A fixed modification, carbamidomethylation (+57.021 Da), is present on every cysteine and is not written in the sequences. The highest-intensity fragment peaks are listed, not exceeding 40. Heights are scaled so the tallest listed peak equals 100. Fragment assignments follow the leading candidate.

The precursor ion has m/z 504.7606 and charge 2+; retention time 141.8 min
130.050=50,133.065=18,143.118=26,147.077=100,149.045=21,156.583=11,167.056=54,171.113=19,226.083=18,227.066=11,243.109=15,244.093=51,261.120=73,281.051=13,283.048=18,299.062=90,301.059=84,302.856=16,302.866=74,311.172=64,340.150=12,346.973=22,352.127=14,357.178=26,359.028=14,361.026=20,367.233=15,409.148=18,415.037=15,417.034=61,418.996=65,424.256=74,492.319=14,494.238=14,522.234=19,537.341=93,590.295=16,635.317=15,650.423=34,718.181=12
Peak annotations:
130.050	y_1-NH3+
143.118	a_2+
147.077	y_1+
171.113	b_2+
243.109	y_2-H2O+
244.093	y_2-NH3+
261.120	y_2+
311.172	b_4-H3PO4+
352.127	IS(ph)A internal
357.178	y_3-NH3+
409.148	b_4+
424.256	b_5-H3PO4+
494.238	a_5+
522.234	b_5+
537.341	b_6-H3PO4+
635.317	b_6+
650.423	b_7-H3PO4+
Match: GIS(ph)ALLLNQ (confidence 99%)
Mass error: +1.4 ppm; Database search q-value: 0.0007; Species: Homo sapiens; Observed mass: 1007.507 Da; Cleavage: one end was not made by the enzyme; Order taken from the database: G1-I2, S3-A4

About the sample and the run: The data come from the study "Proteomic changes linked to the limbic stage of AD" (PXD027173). Sampled organism(s): Homo sapiens. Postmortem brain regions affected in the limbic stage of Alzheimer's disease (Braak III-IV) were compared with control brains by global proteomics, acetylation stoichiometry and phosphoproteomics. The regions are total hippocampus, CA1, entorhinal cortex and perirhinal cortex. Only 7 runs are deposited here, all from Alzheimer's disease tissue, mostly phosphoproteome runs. Cryostat sections lysed in SDS/DTT, alkylated, ethanol precipitated; lysines chemically acetylated with NAS-d3 for global/acetylome, or Fe(III)-IMAC phosphopeptide enrichment; tryptic digestion; nanoLC C18 on Q Exactive HF-X, top20 or top15 DDA. Sample details: material: brain tissue, entorhinal cortex; clinical group: Alzheimer's disease (Braak stage III-IV); extract: Fe(III)-IMAC phosphopeptide enrichment. The protease here was trypsin. Fragmentation | HCD.